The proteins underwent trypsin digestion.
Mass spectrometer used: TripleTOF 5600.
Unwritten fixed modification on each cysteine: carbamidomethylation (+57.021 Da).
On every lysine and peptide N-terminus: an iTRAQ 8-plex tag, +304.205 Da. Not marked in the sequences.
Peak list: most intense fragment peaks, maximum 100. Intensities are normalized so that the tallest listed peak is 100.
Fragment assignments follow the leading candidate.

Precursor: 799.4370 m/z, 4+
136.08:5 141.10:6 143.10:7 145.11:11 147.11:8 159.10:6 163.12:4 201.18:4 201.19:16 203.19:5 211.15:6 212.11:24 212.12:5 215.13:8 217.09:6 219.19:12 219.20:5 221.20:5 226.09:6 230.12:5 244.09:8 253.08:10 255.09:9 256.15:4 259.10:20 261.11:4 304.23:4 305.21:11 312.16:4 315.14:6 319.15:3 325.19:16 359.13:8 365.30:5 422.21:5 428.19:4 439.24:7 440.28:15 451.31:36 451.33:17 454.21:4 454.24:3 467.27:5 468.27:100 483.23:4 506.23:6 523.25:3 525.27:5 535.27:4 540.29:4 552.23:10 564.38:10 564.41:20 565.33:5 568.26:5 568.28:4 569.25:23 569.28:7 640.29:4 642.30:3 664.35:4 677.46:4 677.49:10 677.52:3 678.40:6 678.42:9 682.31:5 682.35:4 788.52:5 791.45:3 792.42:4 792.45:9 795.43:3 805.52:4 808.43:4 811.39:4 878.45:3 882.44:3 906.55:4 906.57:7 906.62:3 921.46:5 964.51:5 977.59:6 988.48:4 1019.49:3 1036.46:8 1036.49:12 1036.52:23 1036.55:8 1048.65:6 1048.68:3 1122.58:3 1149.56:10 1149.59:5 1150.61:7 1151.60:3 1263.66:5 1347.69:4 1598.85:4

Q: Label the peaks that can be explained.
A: 451.31 -> y1, 564.41 -> y2, 677.49 -> y3, 906.57 -> y5, 1048.68 -> y7, 468.27 -> b1, 565.33 -> b2, 678.42 -> b3, 792.45 -> b4, 1036.52 -> b6, 1149.59 -> b7, 788.52 -> y4-NH3, 1019.49 -> b6-NH3, 440.28 -> a1, 325.19 -> internal PLN, 305.21 -> tag ion

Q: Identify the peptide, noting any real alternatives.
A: YPLNEDLLTDTPNINEAATQLIK
Assignment confidence: 99%